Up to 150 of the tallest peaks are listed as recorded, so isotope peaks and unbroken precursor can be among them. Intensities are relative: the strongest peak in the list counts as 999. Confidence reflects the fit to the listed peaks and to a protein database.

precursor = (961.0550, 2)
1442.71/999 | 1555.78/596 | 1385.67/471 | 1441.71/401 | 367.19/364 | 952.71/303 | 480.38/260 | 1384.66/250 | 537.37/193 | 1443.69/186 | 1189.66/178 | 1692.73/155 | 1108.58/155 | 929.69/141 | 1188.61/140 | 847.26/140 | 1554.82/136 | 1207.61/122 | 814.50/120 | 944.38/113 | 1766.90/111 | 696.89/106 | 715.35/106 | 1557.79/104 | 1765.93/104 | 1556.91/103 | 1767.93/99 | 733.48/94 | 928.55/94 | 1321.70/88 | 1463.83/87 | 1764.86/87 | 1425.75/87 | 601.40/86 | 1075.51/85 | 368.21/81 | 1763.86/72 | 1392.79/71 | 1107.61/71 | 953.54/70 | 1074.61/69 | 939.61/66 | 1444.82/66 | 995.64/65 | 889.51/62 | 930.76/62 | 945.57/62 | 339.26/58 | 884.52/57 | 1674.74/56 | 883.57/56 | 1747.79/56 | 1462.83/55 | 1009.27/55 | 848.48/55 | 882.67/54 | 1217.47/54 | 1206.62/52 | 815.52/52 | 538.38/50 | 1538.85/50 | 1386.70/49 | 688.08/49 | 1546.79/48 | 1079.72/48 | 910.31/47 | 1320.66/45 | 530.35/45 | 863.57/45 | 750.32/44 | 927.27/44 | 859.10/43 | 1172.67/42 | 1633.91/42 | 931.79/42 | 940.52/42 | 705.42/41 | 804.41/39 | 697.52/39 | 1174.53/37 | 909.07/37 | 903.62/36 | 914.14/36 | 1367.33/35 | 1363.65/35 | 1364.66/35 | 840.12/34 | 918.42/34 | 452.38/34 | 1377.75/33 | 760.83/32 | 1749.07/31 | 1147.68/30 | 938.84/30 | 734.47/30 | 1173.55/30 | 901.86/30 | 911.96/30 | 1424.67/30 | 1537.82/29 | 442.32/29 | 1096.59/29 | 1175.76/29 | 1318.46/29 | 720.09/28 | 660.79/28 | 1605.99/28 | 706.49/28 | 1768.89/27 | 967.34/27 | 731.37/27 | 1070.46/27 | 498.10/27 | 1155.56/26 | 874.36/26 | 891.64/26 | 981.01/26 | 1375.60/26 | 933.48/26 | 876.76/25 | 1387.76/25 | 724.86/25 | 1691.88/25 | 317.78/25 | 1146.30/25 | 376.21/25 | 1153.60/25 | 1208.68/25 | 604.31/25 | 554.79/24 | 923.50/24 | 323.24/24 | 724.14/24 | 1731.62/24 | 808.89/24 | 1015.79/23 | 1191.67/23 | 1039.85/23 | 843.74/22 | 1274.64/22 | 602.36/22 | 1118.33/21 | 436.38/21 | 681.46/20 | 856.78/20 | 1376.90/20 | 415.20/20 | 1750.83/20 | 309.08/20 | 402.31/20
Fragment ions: a1 at 339.26 | b1 at 367.19 | b1 isotope at 368.21 | y3 at 402.31 | a2 at 452.38 | b2 at 480.38 | y5 at 530.35 | b3 at 537.37 | b3 isotope at 538.38 | y6 at 601.40 | y6 isotope at 602.36 | a5 at 705.42 | y7 at 715.35 | b5 at 733.48 | b5 isotope at 734.47 | y8 at 814.50 | y8 isotope at 815.52 | b6 at 847.26 | y10 at 1074.61 | b8 at 1107.61 | y11 at 1188.61 | b9-NH3 at 1189.66 | b9 at 1206.62 | b10 at 1320.66 | y13 at 1384.66 | y14 at 1441.71 | b12 at 1462.83 | y15-NH3 at 1537.82 | y15 at 1554.82
Best hit: [+229.1629]-HLGPVNFLVNAAGINR, probability 99%
Theoretical neutral mass: 1920.0897 Da
Backbone bonds with an ion: 11 of 15
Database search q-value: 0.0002
Source protein: 3-oxoacyl-[acyl-carrier-protein] reductase (Cbr4, Q91VT4)
Protein positions: 73-88
Protein's organism: Mus musculus
Neutral mass: 1920.095 Da
Stretches of unproven order: P4-V5, F7-L8, I14-R16

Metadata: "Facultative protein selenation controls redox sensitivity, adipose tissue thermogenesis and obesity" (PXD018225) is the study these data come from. Sample origin: Mus musculus. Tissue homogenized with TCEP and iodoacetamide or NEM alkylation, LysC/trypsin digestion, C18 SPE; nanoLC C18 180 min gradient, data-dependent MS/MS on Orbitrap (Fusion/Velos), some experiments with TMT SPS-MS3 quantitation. Proteolytic enzyme: trypsin. Instrument = LTQ Orbitrap Velos; fragmentation = CID. Expect fragment mass errors of up to 0.5 m/z.